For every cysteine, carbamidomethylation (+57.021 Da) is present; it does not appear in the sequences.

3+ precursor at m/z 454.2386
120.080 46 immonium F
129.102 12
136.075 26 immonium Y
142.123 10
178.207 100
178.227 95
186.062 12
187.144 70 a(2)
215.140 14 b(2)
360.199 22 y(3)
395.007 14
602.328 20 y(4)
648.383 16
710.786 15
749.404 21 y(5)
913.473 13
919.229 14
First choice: TIFSYFK[GG]GQR [very likely]
Mods: a diglycine remnant of ubiquitin on K7
Elemental formula: C63H93N17O17
Mass error: +0.3 ppm
Share of listed intensity explained: 42%
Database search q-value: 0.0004
Protein match: Probable ATP-dependent RNA helicase DDX41 (DDX41, Q9UJV9)
Residues: 360-369

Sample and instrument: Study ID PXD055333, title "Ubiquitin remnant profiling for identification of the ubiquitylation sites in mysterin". This sample is of Homo sapiens origin. The sample: strain: HEK293T; material: cells; genotype: mysterin ATPase mutant (K2426A/K2775A) overexpression; extract: K-ε-GG ubiquitin remnant peptide enrichment. The protease here was trypsin. Measured on Orbitrap Fusion Lumos (HCD).